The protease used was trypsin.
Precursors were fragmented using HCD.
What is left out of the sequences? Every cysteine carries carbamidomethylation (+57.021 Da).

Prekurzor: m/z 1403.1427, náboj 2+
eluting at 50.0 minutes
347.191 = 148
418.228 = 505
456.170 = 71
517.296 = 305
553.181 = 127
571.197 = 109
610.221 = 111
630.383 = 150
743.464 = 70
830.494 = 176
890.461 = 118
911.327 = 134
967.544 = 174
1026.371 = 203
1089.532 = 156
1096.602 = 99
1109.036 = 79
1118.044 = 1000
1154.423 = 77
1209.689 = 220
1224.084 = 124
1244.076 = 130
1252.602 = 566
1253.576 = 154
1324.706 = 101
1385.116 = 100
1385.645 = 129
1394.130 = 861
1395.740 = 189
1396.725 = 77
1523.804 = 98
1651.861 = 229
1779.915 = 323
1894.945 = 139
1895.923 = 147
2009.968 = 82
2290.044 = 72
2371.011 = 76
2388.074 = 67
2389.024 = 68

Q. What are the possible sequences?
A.
1) EGDGPDGPADDGAGAQADLEHSLLVAAEK, probability 0.99

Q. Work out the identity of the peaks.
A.
y3 347.191
y4 418.228
y5 517.296
y6 630.383
y7 743.464
y8 830.494
y9 967.544
y10 1096.602
y11 1209.689
y12 1324.706
y13 1395.740
y14 1523.804
y16 1651.861
y18 1779.915
y18²⁺ 890.461
y19 1894.945
y20 2009.968
y22²⁺ 1089.532
y23²⁺ 1118.044
y25²⁺ 1224.084
y26²⁺ 1252.602
b5 456.170
b6 571.197
b10 911.327
b11 1026.371
b13 1154.423
y23-H2O²⁺ 1109.036
y26-NH3²⁺ 1244.076
b6-H2O 553.181
b25-NH3 2371.011
precursor-H2O²⁺ 1394.130

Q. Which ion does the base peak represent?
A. m/z 1118.044 is due to y23²⁺, that is, the last 23 residues (GPADDGAGAQADLEHSLLVAAEK), charge 2+.

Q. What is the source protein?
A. Pro-opiomelanocortin (POMC, P01189), residues 187 to 215.

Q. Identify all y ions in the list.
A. y3, y4, y5, y6, y7, y8, y9, y10, y11, y12, y13, y14, y16, y18, y19, y20, y22, y23, y25 and y26.

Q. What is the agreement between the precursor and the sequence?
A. The calculated value is m/z 1403.1441, and the resulting error is -1.0 ppm.